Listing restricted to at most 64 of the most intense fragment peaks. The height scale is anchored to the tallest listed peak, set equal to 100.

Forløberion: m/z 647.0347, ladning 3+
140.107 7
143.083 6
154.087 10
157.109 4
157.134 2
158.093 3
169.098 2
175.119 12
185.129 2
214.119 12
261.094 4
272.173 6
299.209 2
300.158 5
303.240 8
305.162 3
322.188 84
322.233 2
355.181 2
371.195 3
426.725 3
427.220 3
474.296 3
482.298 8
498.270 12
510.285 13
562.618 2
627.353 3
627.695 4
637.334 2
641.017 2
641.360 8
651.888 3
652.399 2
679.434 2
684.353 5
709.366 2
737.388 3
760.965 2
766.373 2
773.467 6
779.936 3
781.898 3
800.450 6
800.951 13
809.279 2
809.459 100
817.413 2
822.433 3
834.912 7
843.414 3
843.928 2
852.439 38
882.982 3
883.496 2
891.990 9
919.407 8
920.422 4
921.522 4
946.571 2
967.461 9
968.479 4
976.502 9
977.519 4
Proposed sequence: RPIK(+56.03)GAAGRPLELSDFR - 40%
Measured neutral mass: 1938.082 Da
Marked peaks:
- 809.459: b15++
- 322.188: y2
- 800.951: b15-NH3++
- 175.119: y1
- 976.502: y8
- 891.990: y16++
- 641.360: precursor-NH3+++
- 482.298: b9++
- 143.083: int. AA
- 800.450: b15-H2O++
- 157.109: y1-H2O
- 305.162: y2-NH3
- 158.093: y1-NH3
- 882.982: b16++
- 651.888: b12++
- 883.496: y16-NH3++
- 946.571: b9-NH3
- 637.334: y5
- 766.373: y6
- 679.434: b6

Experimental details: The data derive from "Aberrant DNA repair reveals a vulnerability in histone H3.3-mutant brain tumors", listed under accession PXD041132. The biological material was derived from Homo sapiens. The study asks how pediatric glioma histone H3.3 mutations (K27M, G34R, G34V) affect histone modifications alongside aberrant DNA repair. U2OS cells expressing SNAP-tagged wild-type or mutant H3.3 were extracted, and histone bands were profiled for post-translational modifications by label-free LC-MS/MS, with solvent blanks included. Proteolysis was carried out with trypsin. For these measurements the instrument was Q Exactive HF and fragmentation was done by HCD.